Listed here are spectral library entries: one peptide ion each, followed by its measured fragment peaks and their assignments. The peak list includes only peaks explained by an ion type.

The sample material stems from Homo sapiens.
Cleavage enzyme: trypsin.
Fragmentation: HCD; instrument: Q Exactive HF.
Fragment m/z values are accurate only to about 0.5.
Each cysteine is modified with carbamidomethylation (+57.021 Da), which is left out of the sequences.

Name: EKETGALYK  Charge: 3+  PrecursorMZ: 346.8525
129.19 91 y1-H2O
136.14 100 Imm-Y
147.13 86 y1
240.13 31 b2-H2O
258.15 13 b2
310.20 58 y2
423.23 16 y3
Confidence: probable, 90%

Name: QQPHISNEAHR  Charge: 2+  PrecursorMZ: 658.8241
175.18 53 y1
239.13 33 b2-H2O
257.16 13 b2
312.20 18 y2
383.20 18 y3
474.19 26 b4-NH3
482.29 46 y8++
530.93 52 y9++
626.34 21 y5
649.76 27 p-H2O++
713.34 67 y6
714.38 20 y6 13C
826.49 68 y7
827.43 18 y7 13C
963.52 21 y8
964.59 13 y8 13C
1060.56 100 y9
1061.63 38 y9 13C
Confidence: secure, 99%